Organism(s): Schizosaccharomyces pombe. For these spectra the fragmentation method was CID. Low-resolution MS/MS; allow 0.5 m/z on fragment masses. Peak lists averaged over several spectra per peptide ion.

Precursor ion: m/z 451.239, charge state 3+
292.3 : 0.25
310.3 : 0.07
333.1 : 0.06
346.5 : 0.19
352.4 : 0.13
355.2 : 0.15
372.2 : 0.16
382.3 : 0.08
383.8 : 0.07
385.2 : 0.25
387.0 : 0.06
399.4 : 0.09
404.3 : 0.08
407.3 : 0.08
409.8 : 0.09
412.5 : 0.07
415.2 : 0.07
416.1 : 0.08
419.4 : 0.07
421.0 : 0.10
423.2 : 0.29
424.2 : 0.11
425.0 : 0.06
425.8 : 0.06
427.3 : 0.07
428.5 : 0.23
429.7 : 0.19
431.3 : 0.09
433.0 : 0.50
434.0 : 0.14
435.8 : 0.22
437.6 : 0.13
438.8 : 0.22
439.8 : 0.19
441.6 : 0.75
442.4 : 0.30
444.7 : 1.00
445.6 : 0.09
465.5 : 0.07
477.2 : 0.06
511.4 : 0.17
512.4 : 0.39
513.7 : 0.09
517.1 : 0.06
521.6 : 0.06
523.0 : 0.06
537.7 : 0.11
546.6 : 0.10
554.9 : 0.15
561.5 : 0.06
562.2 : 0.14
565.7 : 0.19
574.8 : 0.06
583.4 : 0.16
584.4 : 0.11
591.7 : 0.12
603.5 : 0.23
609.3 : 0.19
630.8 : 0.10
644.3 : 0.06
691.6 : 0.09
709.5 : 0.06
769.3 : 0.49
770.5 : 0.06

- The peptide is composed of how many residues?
  The peptide is 11 residues long.

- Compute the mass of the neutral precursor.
  Subtract 1.00728 from the m/z and multiply the result by 3: 1350.695 Da.

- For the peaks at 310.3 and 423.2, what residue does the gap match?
  Taking the difference yields 112.9, in agreement with leucine or isoleucine (L/I), residue mass 113.1.

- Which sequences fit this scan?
  RLELAC[Carbamidomethyl]DALYK [almost certain]

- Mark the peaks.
  310.3 y2; 423.2 y3; 609.3 y5; 769.3 y6; 385.2 y6 2+; 512.4 b4; 583.4 b5; 292.3 b5 2+; 372.2 b6 2+; 603.5 b10 2+; 424.2 y3 isotope

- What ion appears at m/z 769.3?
  The signal at m/z 769.3 is annotated y6: the last 6 residues (CDALYK), charge 1+.